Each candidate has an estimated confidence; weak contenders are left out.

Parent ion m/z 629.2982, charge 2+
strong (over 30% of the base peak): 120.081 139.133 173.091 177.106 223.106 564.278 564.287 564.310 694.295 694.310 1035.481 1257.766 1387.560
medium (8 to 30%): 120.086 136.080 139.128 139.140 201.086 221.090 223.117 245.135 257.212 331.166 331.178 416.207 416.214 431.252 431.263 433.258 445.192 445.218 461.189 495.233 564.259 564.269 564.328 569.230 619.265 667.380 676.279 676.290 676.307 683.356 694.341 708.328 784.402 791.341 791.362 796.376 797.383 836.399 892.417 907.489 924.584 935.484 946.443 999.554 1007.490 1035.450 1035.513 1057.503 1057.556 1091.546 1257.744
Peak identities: y2 +GF at 223.106; y5 +PPF at 564.278; y9 at 1057.503; b2 +AE at 201.086; b4 +SK at 416.214; b6 +YD at 694.310; b7 +P at 791.362; b9 +PF at 1035.481; b6-H2O at 676.290; a2 at 173.091; a9 at 1007.490; immonium F at 120.081
Match: AESKYDPPFGF
P(correct): 0.99
Elemental formula: C60H80N12O18; Monoisotopic mass: 1256.5714 Da; Explained intensity: 27%; Bond coverage: 5 of 10; Taxon: Homo sapiens; Measured neutral mass: 1256.582 Da

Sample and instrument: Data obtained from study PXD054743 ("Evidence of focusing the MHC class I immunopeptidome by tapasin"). This one is from Homo sapiens. The study asks whether the peptide-editing chaperone tapasin focuses the MHC class I peptide repertoire toward high-affinity ligands. MHC class I peptides were eluted from 721.220 cells engineered to express tapasin and one of three closely related allomorphs: HLA-B*44:02 (tapasin dependent), HLA-B*44:05 (tapasin independent) or HLA-B*44:05 W147A (tapasin dependent). The peptides of each line were fractionated into pools and analysed by mass spectrometry. Conditions of this sample: strain: LCL 721.220; material: B-lymphoblast cell line; genotype: HLA-B*44:05 W147A mutant with tapasin; extract: MHC class I immunoaffinity purified peptides, acid eluted; fraction: 4. Note that the peptides were measured with no protease digestion. The experiment used TripleTOF 5600 as its mass spectrometer.